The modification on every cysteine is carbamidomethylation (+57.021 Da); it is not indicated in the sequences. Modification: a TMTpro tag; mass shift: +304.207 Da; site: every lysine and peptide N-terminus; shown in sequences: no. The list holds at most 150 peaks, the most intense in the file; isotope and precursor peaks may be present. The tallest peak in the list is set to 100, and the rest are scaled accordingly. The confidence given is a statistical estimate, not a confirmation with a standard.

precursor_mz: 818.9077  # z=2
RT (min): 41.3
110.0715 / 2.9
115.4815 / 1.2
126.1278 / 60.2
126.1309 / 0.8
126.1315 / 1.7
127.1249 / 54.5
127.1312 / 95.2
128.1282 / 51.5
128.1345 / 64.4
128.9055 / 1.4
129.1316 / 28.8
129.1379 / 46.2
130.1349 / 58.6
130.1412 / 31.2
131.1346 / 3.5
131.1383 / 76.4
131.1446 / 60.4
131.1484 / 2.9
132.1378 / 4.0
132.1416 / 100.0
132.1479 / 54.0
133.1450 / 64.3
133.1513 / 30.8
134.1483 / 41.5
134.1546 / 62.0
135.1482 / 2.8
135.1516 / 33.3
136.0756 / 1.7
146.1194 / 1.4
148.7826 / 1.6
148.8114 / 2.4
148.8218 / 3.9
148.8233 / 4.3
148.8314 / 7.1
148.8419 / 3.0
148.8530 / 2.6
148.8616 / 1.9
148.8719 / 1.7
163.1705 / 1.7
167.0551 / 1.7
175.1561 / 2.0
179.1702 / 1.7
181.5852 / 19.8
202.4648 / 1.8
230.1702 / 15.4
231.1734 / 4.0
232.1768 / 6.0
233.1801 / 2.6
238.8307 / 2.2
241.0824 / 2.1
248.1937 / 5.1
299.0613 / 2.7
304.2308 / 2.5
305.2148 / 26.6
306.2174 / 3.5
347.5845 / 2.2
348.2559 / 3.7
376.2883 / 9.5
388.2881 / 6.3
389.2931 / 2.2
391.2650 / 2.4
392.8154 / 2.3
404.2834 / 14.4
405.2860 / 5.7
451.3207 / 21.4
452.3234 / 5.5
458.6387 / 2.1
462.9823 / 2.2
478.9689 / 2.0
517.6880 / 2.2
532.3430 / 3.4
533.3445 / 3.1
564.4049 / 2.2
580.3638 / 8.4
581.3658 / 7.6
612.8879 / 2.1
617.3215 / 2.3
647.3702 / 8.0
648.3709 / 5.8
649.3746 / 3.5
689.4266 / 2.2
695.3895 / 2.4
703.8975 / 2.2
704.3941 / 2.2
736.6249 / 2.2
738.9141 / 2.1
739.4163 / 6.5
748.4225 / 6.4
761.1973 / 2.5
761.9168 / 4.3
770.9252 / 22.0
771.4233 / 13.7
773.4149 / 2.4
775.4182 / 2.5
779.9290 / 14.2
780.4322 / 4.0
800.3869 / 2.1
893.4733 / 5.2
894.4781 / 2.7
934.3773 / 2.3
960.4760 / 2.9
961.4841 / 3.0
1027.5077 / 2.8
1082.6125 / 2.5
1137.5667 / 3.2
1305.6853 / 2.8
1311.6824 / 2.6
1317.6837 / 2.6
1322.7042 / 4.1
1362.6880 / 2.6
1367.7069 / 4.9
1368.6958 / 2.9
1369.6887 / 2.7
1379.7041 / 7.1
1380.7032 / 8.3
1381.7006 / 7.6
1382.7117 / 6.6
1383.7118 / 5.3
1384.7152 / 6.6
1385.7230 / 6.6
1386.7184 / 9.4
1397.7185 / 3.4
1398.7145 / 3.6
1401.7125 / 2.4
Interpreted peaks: 451.3207 is y1 +K; 580.3638 is y2 +E; 695.3895 is y3 +D; 404.2834 is b1 +V; 532.3430 is b2 +Q; 647.3702 is b3 +D; 704.3941 is b4 +G; 748.4225 is y4-18; 773.4149 is b5-98; 376.2883 is a1; 305.2148 is tag ion; 126.1278 is reporter ion; 126.1309 is reporter ion; 126.1315 is reporter ion; 127.1249 is reporter ion; 127.1312 is reporter ion; 128.1282 is reporter ion; 128.1345 is reporter ion; 129.1316 is reporter ion; 129.1379 is reporter ion; 130.1349 is reporter ion; 130.1412 is reporter ion; 131.1346 is reporter ion; 131.1383 is reporter ion; 131.1446 is reporter ion; 131.1484 is reporter ion; 132.1378 is reporter ion; 132.1416 is reporter ion; 132.1479 is reporter ion; 133.1450 is reporter ion; 133.1513 is reporter ion; 134.1483 is reporter ion; 134.1546 is reporter ion; 135.1482 is reporter ion; 135.1516 is reporter ion; 306.2174 is tag ion M+1; 405.2860 is b1 M+1; 452.3234 is y1 M+1; 648.3709 is b3 M+1; 649.3746 is b3 M+2
Peptide matches: {"VQDGS(+79.97)ADEK": 0.99}
PTMs: phosphorylation on S5
Formula: C53[13C]14H112N13[15N]4O27P
Monoisotopic mass: 1635.8002 Da
Bonds covered: 7 of 8
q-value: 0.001
Source protein: Uncharacterized protein (PF3D7_1026000, Q8IJE1)
Residues: 246-254
Observed mass: 1635.801 Da

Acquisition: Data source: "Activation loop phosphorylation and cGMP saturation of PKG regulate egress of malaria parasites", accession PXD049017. Origin (species): Plasmodium falciparum 3D7. Sample conditions: strain: 3D7; material: schizonts; treatment: compound 2 for 2 h then washout for 15 min; extract: phosphopeptides (SMOAC TiO2 and Fe-NTA), high pH reversed-phase fraction; tmt mix: PKG-GFP control, pkg T695A and pkg T695E lines (rapamycin treated), 3 biological x 2 technical replicates; fraction: 4. Cleaved with trypsin. Run on Orbitrap Eclipse, fragmented with HCD.